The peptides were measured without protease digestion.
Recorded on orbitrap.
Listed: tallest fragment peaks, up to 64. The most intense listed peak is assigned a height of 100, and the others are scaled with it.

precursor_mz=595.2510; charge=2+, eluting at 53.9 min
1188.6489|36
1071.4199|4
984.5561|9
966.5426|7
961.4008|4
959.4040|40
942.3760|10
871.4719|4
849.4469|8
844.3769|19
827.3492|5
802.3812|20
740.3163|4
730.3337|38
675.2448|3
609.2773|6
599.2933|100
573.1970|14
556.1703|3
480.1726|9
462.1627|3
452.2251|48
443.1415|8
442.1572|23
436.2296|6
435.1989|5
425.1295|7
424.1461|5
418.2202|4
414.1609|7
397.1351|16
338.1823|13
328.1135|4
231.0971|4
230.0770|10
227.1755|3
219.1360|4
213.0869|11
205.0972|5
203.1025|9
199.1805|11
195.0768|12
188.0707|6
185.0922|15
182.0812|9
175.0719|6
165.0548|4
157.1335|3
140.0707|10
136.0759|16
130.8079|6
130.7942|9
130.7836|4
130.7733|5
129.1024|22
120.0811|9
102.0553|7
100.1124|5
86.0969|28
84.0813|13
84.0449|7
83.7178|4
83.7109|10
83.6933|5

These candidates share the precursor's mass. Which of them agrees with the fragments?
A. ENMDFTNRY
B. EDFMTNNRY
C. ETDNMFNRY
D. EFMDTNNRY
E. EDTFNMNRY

C

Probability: 99%
Annotation: {"y1": 182.08, "y2": 338.18, "y3": 452.23, "y4": 599.29, "y5": 730.33, "y6": 844.38, "y7": 959.40, "b2": 231.10, "y3-NH3": 435.20, "y6-NH3": 827.35, "y7-NH3": 942.38, "b2-H2O": 213.09, "b3-H2O": 328.11, "b4-H2O": 442.16, "b4-NH3": 443.14, "b5-H2O": 573.20, "a1": 102.06, "a2": 203.10, "internal-DN": 230.08, "internal-FNR": 418.22, "internal-TDNM": 462.16, "imm. E-H2O": 84.04, "imm. F": 120.08, "imm. Y": 136.08}